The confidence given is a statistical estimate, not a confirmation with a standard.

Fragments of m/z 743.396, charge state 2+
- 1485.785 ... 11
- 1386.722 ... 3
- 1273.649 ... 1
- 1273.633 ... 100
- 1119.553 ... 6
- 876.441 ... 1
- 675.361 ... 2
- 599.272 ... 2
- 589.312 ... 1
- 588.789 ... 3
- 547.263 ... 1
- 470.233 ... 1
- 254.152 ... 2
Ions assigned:
ion	m/z
y5	547.26
y6	675.36
y10	1119.55
y11++	588.79
y12	1273.65
y13	1386.72
precursor	1485.79
Putative peptide: VIPGPFAEKEDVGK [90%]
Modifications: none
Chemical formula: C68H108N16O21
Cleavages seen: 6 of 13
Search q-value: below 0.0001
Measured neutral mass: 1484.777 Da

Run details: For digestion, trypsin was used.